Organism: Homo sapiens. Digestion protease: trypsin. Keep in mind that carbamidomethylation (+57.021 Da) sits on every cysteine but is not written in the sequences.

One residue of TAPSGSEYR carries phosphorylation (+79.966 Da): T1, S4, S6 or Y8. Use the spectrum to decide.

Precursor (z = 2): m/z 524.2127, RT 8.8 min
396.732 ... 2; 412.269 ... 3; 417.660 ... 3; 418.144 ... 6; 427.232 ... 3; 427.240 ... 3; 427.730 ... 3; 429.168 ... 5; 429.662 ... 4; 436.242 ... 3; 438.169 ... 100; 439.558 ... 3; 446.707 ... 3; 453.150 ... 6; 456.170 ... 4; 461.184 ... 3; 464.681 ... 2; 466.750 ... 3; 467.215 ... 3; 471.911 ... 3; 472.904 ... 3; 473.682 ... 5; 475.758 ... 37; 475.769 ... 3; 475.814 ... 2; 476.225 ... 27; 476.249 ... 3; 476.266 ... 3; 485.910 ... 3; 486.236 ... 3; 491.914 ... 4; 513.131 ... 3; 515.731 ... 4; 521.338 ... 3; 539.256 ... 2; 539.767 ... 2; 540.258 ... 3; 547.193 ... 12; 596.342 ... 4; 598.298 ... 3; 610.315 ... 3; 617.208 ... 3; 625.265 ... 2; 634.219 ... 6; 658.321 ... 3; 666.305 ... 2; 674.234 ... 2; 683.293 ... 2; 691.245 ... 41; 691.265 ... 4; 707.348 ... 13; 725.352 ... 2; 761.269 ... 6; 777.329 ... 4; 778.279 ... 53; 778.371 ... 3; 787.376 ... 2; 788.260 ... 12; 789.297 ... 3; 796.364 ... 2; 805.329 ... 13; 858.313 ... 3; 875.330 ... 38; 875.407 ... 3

Placement on Y8 fits y2 at 418.144 and y3 at 547.193; placement on S6 does not. What is seen for y3 at 547.193, y4 at 634.219 and y5 at 691.245 fits Y8 and does not fit S4. Checked against y7^2 at 438.169, y5 at 691.245 and y6 at 778.279: Y8 fits, no fit for T1. The modified residue is Y8: TAPSGSEY(+79.97)R.

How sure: 0.99
Explained peaks: y2 at 418.144; y3 at 547.193; y4 at 634.219; y5 at 691.245; y6 at 778.279; y7 at 875.330; y7^2 at 438.169; y8^2 at 473.682; y4-17 at 617.208; y7-17 at 858.313; y7-18^2 at 429.168; y7-17^2 at 429.662; y8-18^2 at 464.681